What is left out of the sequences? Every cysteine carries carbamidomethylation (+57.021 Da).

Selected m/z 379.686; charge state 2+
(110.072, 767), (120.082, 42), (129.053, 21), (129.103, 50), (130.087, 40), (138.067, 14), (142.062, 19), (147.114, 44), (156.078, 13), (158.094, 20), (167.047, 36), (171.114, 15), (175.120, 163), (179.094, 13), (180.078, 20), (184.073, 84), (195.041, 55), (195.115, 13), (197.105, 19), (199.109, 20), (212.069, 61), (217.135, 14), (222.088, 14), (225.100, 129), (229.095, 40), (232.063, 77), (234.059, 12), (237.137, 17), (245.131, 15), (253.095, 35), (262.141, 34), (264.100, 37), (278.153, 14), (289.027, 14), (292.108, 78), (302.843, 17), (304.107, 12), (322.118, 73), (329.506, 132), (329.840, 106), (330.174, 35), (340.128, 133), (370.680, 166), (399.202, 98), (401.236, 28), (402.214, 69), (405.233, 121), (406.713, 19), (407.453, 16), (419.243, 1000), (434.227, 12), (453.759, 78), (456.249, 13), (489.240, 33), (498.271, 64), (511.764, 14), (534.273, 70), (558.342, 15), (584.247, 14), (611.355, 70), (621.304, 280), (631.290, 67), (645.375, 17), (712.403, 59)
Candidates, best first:
  HSDPFR [favoured]
Precursor neutral mass: 757.357 Da
Fragment matches: 175.120 [y1+], 419.243 [y3+], 534.273 [y4+], 621.304 [y5+], 225.100 [b2+], 340.128 [b3+], 584.247 [b5+], 158.094 [y1-NH3+], 402.214 [y3-NH3+], 322.118 [b3-H2O+], 197.105 [a2+], 370.680 [parent-H2O++], 217.135 [internal PF-CO], 245.131 [internal PF], 110.072 [immonium H], 120.082 [immonium F]

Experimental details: This one is from Homo sapiens. Enzyme used for proteolysis: trypsin. Frag. method: HCD.